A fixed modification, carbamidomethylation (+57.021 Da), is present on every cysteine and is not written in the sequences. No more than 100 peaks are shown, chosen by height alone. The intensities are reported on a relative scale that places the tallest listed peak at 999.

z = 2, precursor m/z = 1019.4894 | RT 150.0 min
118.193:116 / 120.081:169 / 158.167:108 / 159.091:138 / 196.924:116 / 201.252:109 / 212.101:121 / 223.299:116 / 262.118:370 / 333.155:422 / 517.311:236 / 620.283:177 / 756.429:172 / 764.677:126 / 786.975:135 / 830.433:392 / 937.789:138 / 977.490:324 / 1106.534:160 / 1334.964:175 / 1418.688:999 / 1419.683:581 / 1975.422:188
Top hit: FNAWTPNTEFPTDTQIR
Estimated probability: 90%
Modified residues: none; Chemical formula: C92H132N24O29; Error: +2.5 ppm; Explained intensity: 73%; Backbone bonds with an ion: 7 of 16; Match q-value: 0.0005; Protein's organism: Physcomitrium patens
Assignments:
- Imm-F, 120.081
- Imm-W, 159.091
- int PN, 212.101
- b_2, 262.118
- b_3, 333.155
- y_4, 517.311
- b_5, 620.283
- y_7, 830.433
- y_8, 977.490
- y_9, 1106.534
- y_12, 1418.688
- y_12 isotope, 1419.683

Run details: This sample is of Physcomitrium patens origin. 15N metabolic labelling of protonema, mill homogenisation, SDS extraction, FASP tryptic digestion; nanoLC C18 50 cm gradient on Q Exactive Plus, positive mode, top-12 HCD data-dependent acquisition. enzyme=trypsin. Tandem mass spectra were obtained by HCD.